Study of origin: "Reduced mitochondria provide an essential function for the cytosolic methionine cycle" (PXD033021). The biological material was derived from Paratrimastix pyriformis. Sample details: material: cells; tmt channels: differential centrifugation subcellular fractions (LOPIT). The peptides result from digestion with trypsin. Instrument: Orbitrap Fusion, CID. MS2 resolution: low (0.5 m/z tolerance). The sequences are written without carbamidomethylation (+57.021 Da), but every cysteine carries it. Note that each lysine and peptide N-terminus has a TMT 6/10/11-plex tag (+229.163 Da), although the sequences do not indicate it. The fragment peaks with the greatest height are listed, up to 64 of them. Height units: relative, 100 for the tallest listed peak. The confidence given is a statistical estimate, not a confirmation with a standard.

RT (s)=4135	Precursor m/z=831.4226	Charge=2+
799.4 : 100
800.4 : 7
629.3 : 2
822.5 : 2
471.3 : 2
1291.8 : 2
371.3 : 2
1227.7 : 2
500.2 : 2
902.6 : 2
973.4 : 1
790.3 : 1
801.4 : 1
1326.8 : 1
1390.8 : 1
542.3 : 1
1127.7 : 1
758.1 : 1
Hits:
  AGLAM[Oxidation]AGSEEEVPR: 0.99
Modified residues: oxidation on M5
Elemental formula: C66[13C]4H117N18[15N]O25S
Error: +0.8 ppm
Explained intensity: 86%
Protein match: Ribonuclease TUDOR 1 (PAPYR_394, A0ABQ8UVL2)
Protein positions: 856-869
Protein's organism: Paratrimastix pyriformis
Measured neutral mass: 1660.831 Da
Residues the ladder does not order: A1-E9, E11-R14
Labelled peaks:
- 500.2: y(4)
- 629.3: y(5)
- 799.4: b(7)-H2O
- 800.4: b(7)-H2O 13C
- 822.5: precursor-H2O²⁺